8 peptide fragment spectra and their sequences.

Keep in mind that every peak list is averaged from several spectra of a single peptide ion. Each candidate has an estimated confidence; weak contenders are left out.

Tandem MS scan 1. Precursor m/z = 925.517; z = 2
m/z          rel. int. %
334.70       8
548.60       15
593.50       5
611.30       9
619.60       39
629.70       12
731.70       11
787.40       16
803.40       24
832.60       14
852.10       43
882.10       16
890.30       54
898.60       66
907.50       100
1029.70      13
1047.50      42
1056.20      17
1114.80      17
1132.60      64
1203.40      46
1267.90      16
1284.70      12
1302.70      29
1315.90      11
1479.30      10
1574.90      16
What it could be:
* EKIFEALESALATATKK	fairly high
Monoisotopic mass: 1849.0197 Da
Protein match: Transcription termination/antitermination protein NusA (nusA, P0AFF6)
Residues whose order the peaks leave open: E1-E5, L7-E8, A10-L11, T13-K17
Peak annotations:
| m/z | ion |
|---|---|
| 619.60 | y6 |
| 890.30 | y9 |
| 1132.60 | y11 |
| 1203.40 | y12 |
| 1047.50 | b9 |
| 1302.70 | b12 |
| 593.50 | y12-H2O²⁺ |
| 1574.90 | y15-H2O |
| 1284.70 | b12-H2O |
| 803.40 | y8 or a7 |

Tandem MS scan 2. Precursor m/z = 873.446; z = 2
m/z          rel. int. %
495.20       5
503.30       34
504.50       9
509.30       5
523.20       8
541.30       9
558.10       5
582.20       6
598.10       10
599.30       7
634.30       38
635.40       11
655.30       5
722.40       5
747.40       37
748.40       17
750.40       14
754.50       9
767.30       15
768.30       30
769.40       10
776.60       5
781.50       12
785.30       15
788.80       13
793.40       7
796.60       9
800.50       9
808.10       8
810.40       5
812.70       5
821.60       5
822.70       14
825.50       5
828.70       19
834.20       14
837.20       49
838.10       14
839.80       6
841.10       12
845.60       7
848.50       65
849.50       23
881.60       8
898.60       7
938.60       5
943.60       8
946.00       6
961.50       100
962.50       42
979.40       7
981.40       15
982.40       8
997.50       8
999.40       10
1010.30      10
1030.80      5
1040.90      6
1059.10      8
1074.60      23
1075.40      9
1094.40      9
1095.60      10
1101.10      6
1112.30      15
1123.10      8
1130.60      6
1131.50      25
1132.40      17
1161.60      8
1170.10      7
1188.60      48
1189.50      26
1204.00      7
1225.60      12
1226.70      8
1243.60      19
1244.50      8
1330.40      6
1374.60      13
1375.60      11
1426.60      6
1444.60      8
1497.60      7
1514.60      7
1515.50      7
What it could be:
* ADNAGEGGILTLMSLAGR	high
Monoisotopic mass: 1744.8778 Da
Protein match: Low affinity potassium transport system protein Kup (kup, P63183)
Residues whose order the peaks leave open: A1-A4, G5-E6, S14-A16, G17-R18
Peak annotations:
| m/z | ion |
|---|---|
| 503.30 | y5 |
| 634.30 | y6 |
| 747.40 | y7 |
| 848.50 | y8 |
| 961.50 | y9 |
| 1074.60 | y10 |
| 1131.50 | y11 |
| 1188.60 | y12 |
| 1374.60 | y14 |
| 558.10 | b6 |
| 785.30 | b9 |
| 999.40 | b11 |
| 1243.60 | b13 |
| 1514.60 | b16 |
| 943.60 | y9-H2O |
| 541.30 | b6-NH3 |
| 598.10 | b7-NH3 |
| 655.30 | b8-NH3 |
| 767.30 | b9-H2O |
| 768.30 | b9-NH3 |
| 981.40 | b11-H2O |
| 1095.60 | b12-NH3 |
| 1225.60 | b13-H2O |
| 1426.60 | b15-NH3 |
| 1497.60 | b16-NH3 |
| 635.40 | y6 M+1 |
| 748.40 | y7 M+1 |
| 769.40 | b9-NH3 M+1 |
| 849.50 | y8 M+1 |
| 962.50 | y9 M+1 |
| 1075.40 | y10 M+1 |
| 1132.40 | y11 M+1 |
| 1189.50 | y12 M+1 |
| 1226.70 | b13-H2O M+1 |
| 1244.50 | b13 M+1 |
| 1375.60 | y14 M+1 |
| 1515.50 | b16 M+1 |

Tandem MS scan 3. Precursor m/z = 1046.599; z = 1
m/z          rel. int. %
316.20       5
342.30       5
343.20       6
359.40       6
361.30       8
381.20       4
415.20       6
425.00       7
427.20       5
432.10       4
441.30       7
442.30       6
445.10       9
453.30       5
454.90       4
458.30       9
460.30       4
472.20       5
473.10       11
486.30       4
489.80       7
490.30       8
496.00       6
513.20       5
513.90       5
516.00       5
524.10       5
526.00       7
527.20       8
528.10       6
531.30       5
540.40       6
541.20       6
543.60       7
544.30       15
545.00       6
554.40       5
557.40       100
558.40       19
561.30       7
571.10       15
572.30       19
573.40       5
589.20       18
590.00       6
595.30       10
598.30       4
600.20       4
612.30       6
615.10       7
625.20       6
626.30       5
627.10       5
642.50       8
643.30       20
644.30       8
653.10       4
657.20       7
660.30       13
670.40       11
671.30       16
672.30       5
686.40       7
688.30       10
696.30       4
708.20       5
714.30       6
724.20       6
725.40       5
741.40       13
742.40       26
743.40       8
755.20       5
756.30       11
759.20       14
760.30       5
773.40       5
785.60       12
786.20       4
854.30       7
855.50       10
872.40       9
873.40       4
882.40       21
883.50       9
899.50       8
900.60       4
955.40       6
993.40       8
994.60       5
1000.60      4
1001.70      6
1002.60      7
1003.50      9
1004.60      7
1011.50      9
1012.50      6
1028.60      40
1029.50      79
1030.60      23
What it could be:
* FNVEVVAIR	high
Monoisotopic mass: 1045.5920 Da
Protein match: FKBP-type peptidyl-prolyl cis-trans isomerase SlyD (slyD, P0A9K9)
Residues whose order the peaks leave open: V3-E4
Peak annotations:
| m/z | ion |
|---|---|
| 458.30 | y4 |
| 557.40 | y5 |
| 785.60 | y7 |
| 899.50 | y8 |
| 490.30 | b4 |
| 589.20 | b5 |
| 688.30 | b6 |
| 759.20 | b7 |
| 872.40 | b8 |
| 571.10 | b5-H2O |
| 670.40 | b6-H2O |
| 741.40 | b7-H2O |
| 660.30 | a6 |
| 1028.60 | precursor-H2O |
| 1029.50 | precursor-NH3 |
| 558.40 | y5 M+1 |
| 760.30 | b7 M+1 |
| 873.40 | b8 M+1 |
| 900.60 | y8 M+1 |

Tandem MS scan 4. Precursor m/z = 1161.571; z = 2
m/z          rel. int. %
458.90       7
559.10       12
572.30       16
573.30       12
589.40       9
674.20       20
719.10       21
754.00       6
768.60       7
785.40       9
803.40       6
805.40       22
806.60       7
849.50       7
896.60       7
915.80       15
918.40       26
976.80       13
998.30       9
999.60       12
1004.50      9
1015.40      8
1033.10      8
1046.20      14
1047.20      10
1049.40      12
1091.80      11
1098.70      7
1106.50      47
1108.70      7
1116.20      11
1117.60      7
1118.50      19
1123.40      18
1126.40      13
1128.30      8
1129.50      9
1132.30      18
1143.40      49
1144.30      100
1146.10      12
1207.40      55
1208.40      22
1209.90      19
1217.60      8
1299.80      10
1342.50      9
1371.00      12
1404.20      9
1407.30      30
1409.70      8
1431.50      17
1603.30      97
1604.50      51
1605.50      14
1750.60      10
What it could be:
* EIEAEFPVSITGMLMDAIEAR	high
Monoisotopic mass: 2321.1283 Da
Protein match: Glutathione synthetase (gshB, P04425)
Residues whose order the peaks leave open: E1-E5, V8-I10, A17-R21
Peak annotations:
| m/z | ion |
|---|---|
| 559.10 | y5 |
| 674.20 | y6 |
| 805.40 | y7 |
| 918.40 | y8 |
| 1049.40 | y9 |
| 1106.50 | y10 |
| 1207.40 | y11 |
| 754.00 | y14²⁺ |
| 1750.60 | y16 |
| 572.30 | b5 |
| 719.10 | b6 |
| 806.60 | y7 M+1 |
| 1208.40 | y11 M+1 |

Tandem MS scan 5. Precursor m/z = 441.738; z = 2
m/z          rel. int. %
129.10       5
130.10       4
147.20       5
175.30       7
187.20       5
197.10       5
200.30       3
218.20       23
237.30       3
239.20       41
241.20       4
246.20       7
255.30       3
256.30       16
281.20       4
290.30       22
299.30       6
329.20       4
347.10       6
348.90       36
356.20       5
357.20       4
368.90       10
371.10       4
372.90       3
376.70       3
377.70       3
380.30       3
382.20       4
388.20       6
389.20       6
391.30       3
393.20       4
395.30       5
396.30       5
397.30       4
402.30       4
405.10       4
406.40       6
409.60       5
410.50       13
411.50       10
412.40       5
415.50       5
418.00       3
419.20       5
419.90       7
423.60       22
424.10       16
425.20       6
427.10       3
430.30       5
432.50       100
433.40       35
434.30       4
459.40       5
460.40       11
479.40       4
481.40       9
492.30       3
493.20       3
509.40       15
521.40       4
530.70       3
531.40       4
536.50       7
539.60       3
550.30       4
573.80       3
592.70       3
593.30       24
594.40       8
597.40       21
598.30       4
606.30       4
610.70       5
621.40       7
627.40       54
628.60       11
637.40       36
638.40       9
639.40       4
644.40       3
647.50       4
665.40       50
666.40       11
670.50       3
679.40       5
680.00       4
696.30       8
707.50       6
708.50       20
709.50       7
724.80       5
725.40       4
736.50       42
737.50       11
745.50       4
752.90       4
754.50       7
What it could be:
* GEVHIEAK	high
Monoisotopic mass: 881.4607 Da
Protein match: Dimethyl sulfoxide reductase DmsA (dmsA, P18775)
Residues whose order the peaks leave open: G1-E2, I5-E6
Peak annotations:
| m/z | ion |
|---|---|
| 147.20 | y1 |
| 218.20 | y2 |
| 460.40 | y4 |
| 597.40 | y5 |
| 348.90 | y6²⁺ |
| 187.20 | b2 |
| 665.40 | b6 |
| 736.50 | b7 |
| 368.90 | b7²⁺ |
| 290.30 | y5-H2O²⁺ |
| 708.50 | a7 |
| 432.50 | precursor-H2O²⁺ |
| 598.30 | y5 M+1 |
| 666.40 | b6 M+1 |
| 737.50 | b7 M+1 |

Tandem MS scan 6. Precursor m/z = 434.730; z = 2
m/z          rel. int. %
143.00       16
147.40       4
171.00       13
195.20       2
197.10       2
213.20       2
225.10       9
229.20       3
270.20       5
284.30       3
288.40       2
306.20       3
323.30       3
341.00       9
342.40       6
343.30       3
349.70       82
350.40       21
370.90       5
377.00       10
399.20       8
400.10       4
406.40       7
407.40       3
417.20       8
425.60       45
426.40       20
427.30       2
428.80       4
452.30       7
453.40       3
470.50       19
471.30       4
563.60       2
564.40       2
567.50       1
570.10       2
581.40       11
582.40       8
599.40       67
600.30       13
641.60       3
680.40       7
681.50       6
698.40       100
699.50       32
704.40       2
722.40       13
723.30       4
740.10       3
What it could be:
* GIVEEGHK	high
Monoisotopic mass: 867.4450 Da
Protein match: Aerobic respiration control sensor protein ArcB (arcB, P0AEC3)
Residues whose order the peaks leave open: E5-G6
Peak annotations:
| m/z | ion |
|---|---|
| 284.30 | y2 |
| 470.50 | y4 |
| 599.40 | y5 |
| 698.40 | y6 |
| 349.70 | y6²⁺ |
| 406.40 | y7²⁺ |
| 171.00 | b2 |
| 270.20 | b3 |
| 399.20 | b4 |
| 722.40 | b7 |
| 323.30 | y3-H2O |
| 452.30 | y4-H2O |
| 581.40 | y5-H2O |
| 680.40 | y6-H2O |
| 704.40 | b7-H2O |
| 143.00 | a2 |
| 341.00 | y3 or y6-H2O²⁺ |
| 425.60 | precursor-H2O²⁺ |
| 600.30 | y5 M+1 |
| 699.50 | y6 M+1 |
| 723.30 | b7 M+1 |

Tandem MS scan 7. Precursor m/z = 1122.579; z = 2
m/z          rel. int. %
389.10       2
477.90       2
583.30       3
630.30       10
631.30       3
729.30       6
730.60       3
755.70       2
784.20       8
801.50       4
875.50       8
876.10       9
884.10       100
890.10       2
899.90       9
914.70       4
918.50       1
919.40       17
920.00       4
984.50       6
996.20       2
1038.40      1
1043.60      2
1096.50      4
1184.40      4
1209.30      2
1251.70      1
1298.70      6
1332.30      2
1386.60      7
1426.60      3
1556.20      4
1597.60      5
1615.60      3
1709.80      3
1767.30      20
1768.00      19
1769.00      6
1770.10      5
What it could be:
* EGGYAPNLGSNAEALAVIAEAVK	fairly high
Monoisotopic mass: 2243.1434 Da
Protein match: Enolase (eno, P0A6P9)
Residues whose order the peaks leave open: E1-Y4, P6-S10, N11-E13, A14-A16, I18-K23
Peak annotations:
| m/z | ion |
|---|---|
| 630.30 | y6 |
| 729.30 | y7 |
| 984.50 | y10 |
| 1298.70 | y13 |
| 884.10 | y18²⁺ |
| 919.40 | y19²⁺ |
| 1096.50 | y11-NH3 |
| 389.10 | b4-H2O |
| 784.20 | b8-H2O |
| 1426.60 | b15-H2O |
| 1597.60 | b17-NH3 |
| 1709.80 | b18-H2O |
| 631.30 | y6 M+1 |

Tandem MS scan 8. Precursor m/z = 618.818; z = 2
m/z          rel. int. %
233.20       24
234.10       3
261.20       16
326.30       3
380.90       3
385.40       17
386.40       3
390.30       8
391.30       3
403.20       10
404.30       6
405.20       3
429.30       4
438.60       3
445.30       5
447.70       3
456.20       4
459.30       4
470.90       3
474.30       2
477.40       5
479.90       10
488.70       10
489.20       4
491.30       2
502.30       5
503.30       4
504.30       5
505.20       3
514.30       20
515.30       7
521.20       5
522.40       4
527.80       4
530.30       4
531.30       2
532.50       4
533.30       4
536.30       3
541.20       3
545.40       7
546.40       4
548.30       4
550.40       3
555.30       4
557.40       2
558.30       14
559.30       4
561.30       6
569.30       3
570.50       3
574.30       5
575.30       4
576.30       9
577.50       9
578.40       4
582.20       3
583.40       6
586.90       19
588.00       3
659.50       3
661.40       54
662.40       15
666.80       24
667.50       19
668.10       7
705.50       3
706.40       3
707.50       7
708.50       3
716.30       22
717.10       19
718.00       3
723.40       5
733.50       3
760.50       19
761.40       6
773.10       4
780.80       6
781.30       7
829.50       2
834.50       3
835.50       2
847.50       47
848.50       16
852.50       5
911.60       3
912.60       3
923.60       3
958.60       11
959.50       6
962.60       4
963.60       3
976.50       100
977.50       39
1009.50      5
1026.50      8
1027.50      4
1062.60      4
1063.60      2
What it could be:
* FIESVM(ox)EPLR	high
Monoisotopic mass: 1235.6220 Da
Protein match: Dihydroorotase (pyrC, P05020)
Residues whose order the peaks leave open: F1-I2, P8-L9
Peak annotations:
| m/z | ion |
|---|---|
| 385.40 | y3 |
| 514.30 | y4 |
| 661.40 | y5 |
| 760.50 | y6 |
| 847.50 | y7 |
| 976.50 | y8 |
| 488.70 | y8²⁺ |
| 261.20 | b2 |
| 390.30 | b3 |
| 576.30 | b5 |
| 723.40 | b6 |
| 852.50 | b7 |
| 1062.60 | b9 |
| 829.50 | y7-H2O |
| 958.60 | y8-H2O |
| 479.90 | y8-H2O²⁺ |
| 459.30 | b4-H2O |
| 558.30 | b5-H2O |
| 834.50 | b7-H2O |
| 233.20 | a2 |
| 386.40 | y3 M+1 |
| 391.30 | b3 M+1 |
| 515.30 | y4 M+1 |
| 559.30 | b5-H2O M+1 |
| 662.40 | y5 M+1 |
| 761.40 | y6 M+1 |
| 848.50 | y7 M+1 |
| 977.50 | y8 M+1 |
| 1063.60 | b9 M+1 |

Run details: Species: Escherichia coli. Peptides were fragmented with CID. Low-resolution MS/MS; allow 0.5 m/z on fragment masses.